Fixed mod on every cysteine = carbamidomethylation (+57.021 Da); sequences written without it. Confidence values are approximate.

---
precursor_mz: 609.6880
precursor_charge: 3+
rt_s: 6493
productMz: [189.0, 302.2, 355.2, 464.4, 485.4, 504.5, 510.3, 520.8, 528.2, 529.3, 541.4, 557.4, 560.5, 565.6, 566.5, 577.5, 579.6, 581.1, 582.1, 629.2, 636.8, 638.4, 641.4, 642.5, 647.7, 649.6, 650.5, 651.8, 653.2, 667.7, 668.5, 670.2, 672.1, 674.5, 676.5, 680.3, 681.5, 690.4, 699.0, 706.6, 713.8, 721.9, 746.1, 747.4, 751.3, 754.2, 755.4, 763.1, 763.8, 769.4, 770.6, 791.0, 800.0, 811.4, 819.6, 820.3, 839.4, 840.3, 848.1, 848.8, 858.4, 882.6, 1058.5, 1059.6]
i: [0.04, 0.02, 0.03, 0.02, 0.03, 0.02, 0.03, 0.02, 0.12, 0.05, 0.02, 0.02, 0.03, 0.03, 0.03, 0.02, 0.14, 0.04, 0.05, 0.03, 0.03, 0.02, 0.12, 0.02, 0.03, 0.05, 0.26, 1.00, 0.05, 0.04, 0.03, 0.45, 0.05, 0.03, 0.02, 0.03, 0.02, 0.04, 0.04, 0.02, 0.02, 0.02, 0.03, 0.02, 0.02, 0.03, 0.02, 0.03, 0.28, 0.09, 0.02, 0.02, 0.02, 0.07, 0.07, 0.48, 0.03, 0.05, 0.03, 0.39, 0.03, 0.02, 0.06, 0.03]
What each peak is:
189.0,y2
302.2,y3
485.4,y9^2
510.3,y5-H2O
528.2,y5
641.4,y6
642.5,y6 M+1
650.5,b12^2
699.0,b13^2
763.8,b14^2
769.4,y7
820.3,b15^2
848.8,b16^2
858.4,b8
882.6,y8
1058.5,b10
1059.6,b10 M+1
First choice: DILKSETASLKIPELGL
Assignment confidence: 99%
Modifications: none; Elemental formula: C82H143N19O27; Calculated mass: 1826.0401 Da; Precursor error: +1.1 ppm; Bond coverage: 9 of 16; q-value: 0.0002; Protein match: Zinc finger chaperone zpr1 (zpr1, O13724); Location: 324-340; Organism: Schizosaccharomyces pombe; Precursor neutral mass: 1826.042 Da; Residues whose order the peaks leave open: D1-A8

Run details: Biological source: Schizosaccharomyces pombe OY26. Sample conditions: strain: oy26; material: whole cell lysate; extract: in-gel digest with AspN. Proteolysis: Asp-N. Data were collected with CID fragmentation on LTQ Orbitrap Elite. Fragments were measured at unit resolution, so match them within 0.5 m/z.